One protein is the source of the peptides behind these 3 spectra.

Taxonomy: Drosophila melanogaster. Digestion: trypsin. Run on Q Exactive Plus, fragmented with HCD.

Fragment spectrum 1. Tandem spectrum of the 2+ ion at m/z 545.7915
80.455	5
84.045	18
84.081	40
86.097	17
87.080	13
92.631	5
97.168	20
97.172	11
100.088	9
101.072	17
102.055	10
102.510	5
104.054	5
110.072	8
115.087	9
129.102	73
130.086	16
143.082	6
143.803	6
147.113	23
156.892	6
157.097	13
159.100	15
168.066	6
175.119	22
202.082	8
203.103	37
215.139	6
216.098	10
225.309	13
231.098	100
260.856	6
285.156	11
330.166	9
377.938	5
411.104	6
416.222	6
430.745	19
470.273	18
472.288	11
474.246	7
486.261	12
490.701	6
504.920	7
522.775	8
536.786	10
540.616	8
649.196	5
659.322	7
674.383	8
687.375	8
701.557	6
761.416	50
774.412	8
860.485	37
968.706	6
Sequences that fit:
1. TEVSEIREK (99%)
Fragment ions:
80.455	5	?
84.045	18	immonium E-18
84.081	40	immonium K-17
86.097	17	immonium L/I
87.080	13	?
92.631	5	?
97.168	20	?
97.172	11	?
100.088	9	?
101.072	17	?
102.055	10	immonium E
102.510	5	?
104.054	5	?
110.072	8	?
115.087	9	?
129.102	73	y1-18
130.086	16	y1-17
143.082	6	?
143.803	6	?
147.113	23	y1
156.892	6	?
157.097	13	?
159.100	15	?
168.066	6	?
175.119	22	?
202.082	8	?
203.103	37	a2
215.139	6	?
216.098	10	?
225.309	13	?
231.098	100	b2
260.856	6	?
285.156	11	?
330.166	9	b3
377.938	5	?
411.104	6	?
416.222	6	?
430.745	19	y7^2+
470.273	18	?
472.288	11	?
474.246	7	?
486.261	12	y8-18^2+
490.701	6	?
504.920	7	?
522.775	8	?
536.786	10	parent-18^2+
540.616	8	?
649.196	5	?
659.322	7	b6
674.383	8	y5
687.375	8	?
701.557	6	?
761.416	50	y6
774.412	8	?
860.485	37	y7
968.706	6	?

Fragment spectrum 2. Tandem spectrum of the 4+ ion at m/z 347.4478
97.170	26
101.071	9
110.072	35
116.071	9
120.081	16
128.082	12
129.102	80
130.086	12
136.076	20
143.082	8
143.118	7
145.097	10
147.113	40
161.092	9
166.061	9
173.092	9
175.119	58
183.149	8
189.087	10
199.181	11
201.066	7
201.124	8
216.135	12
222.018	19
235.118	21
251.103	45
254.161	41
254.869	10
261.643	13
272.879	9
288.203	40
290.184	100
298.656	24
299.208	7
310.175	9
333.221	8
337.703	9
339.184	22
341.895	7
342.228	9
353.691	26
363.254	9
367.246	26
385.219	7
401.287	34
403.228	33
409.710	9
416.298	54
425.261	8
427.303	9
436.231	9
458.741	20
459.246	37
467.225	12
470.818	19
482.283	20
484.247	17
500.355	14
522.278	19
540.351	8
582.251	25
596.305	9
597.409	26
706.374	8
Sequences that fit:
1. RPLSQVSHGHLR (99%)
Fragment ions:
97.170	26	?
101.071	9	immonium Q
110.072	35	immonium H
116.071	9	?
120.081	16	?
128.082	12	?
129.102	80	?
130.086	12	?
136.076	20	?
143.082	8	?
143.118	7	?
145.097	10	?
147.113	40	?
161.092	9	?
166.061	9	?
173.092	9	?
175.119	58	y1
183.149	8	?
189.087	10	?
199.181	11	?
201.066	7	?
201.124	8	?
216.135	12	?
222.018	19	?
235.118	21	?
251.103	45	?
254.161	41	b2
254.869	10	?
261.643	13	?
272.879	9	?
288.203	40	y2
290.184	100	?
298.656	24	?
299.208	7	?
310.175	9	y5^2+
333.221	8	?
337.703	9	?
339.184	22	?
341.895	7	?
342.228	9	?
353.691	26	y6^2+
363.254	9	?
367.246	26	b3
385.219	7	?
401.287	34	?
403.228	33	y7^2+
409.710	9	?
416.298	54	?
425.261	8	y3
427.303	9	?
436.231	9	?
458.741	20	y8-17^2+
459.246	37	?
467.225	12	?
470.818	19	?
482.283	20	y4
484.247	17	?
500.355	14	?
522.278	19	?
540.351	8	?
582.251	25	?
596.305	9	?
597.409	26	?
706.374	8	y6

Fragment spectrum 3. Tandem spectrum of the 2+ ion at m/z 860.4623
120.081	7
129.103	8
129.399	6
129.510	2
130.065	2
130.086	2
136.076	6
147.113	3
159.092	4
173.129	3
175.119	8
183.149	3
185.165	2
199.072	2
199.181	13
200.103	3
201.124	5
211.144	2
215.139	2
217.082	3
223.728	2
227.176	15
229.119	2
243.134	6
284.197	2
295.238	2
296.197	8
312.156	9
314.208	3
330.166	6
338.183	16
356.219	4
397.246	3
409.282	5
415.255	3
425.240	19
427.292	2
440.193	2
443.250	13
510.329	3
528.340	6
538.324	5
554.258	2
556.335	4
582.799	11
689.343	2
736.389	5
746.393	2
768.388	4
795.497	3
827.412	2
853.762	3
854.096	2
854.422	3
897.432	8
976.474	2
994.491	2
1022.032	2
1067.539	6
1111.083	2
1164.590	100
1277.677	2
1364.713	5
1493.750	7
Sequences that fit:
1. ILESLPGIETLTDYR (99%)
Fragment ions:
120.081	7	?
129.103	8	?
129.399	6	?
129.510	2	?
130.065	2	?
130.086	2	?
136.076	6	immonium Y
147.113	3	?
159.092	4	?
173.129	3	int(SL-28)
175.119	8	y1
183.149	3	int(LP-28)
185.165	2	?
199.072	2	int(ES-18)
199.181	13	a2
200.103	3	?
201.124	5	int(SL)
211.144	2	int(LP)
215.139	2	int(TL)
217.082	3	int(ES)
223.728	2	?
227.176	15	b2
229.119	2	?
243.134	6	int(LE)
284.197	2	?
295.238	2	?
296.197	8	?
312.156	9	int(LES-18)
314.208	3	?
330.166	6	int(LES)
338.183	16	y2
356.219	4	b3
397.246	3	?
409.282	5	?
415.255	3	a4
425.240	19	b4-18
427.292	2	?
440.193	2	?
443.250	13	b4
510.329	3	?
528.340	6	a5
538.324	5	b5-18
554.258	2	y4
556.335	4	b5
582.799	11	y10^2+
689.343	2	?
736.389	5	?
746.393	2	?
768.388	4	y6
795.497	3	?
827.412	2	?
853.762	3	?
854.096	2	?
854.422	3	?
897.432	8	y7
976.474	2	?
994.491	2	?
1022.032	2	?
1067.539	6	y9
1111.083	2	?
1164.590	100	y10
1277.677	2	y11
1364.713	5	y12
1493.750	7	y13

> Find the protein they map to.
Histone-lysine N-methyltransferase trr (trr, Q8IRW8).